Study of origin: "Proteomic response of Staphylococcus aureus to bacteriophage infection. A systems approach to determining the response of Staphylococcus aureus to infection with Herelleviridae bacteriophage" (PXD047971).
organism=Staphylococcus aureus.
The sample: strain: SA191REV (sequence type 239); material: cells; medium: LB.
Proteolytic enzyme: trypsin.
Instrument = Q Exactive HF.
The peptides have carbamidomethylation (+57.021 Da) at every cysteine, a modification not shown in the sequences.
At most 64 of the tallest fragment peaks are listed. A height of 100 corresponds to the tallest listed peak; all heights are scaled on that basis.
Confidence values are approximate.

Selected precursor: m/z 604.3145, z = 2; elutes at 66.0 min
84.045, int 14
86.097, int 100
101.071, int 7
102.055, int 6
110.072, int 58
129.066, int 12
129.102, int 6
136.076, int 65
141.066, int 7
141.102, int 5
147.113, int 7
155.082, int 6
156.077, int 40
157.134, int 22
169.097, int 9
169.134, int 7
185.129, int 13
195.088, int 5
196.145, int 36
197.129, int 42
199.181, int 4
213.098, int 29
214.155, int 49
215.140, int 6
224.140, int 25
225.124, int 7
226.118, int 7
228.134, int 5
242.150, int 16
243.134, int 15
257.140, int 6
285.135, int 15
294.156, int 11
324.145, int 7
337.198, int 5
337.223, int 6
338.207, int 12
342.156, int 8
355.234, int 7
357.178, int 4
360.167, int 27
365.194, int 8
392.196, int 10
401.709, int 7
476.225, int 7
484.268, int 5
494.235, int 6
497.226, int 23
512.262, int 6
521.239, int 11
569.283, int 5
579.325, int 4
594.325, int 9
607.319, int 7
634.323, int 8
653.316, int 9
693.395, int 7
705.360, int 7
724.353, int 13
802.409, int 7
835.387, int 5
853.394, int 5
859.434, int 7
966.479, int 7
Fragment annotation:
86.10: immonium L/I
110.07: immonium H
214.16: a(2)
156.08: y(1)
213.10: y(2)
360.17: y(3)
224.14: b(2)-18
497.23: y(4)
242.15: b(2)
243.13: internal-LE
285.14: internal-HF
84.05: immonium E-18
724.35: y(7)
129.07: internal-AG
338.21: b(3)-17
294.16: internal-GVH
653.32: y(6)
594.33: b(6)-18
365.19: internal-AGVH
342.16: y(3)-18
355.23: b(3)
693.40: b(7)-18
966.48: y(9)
225.12: b(2)-17
101.07: a(1)
337.22: b(3)-18
215.14: internal-LE-28
102.06: immonium E
257.14: internal-HF-28
195.09: y(2)-18
853.39: y(8)
835.39: y(8)-18
228.13: internal-AGV
357.18: internal-EAGV
Candidates: {"QLLEAGVHFGH": "high, 99%"}
Modified residues: none
Molecular formula: C55H82N16O15
Precursor error: -0.1 ppm
Explained intensity: 63%
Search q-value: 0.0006
Protein: Small ribosomal subunit protein uS2 (rpsB, P66543)
Protein's organism: Staphylococcus aureus
Peptide ends: one end was not made by the enzyme
Order not fixed by the main ion series: Q1-L2, G6-V7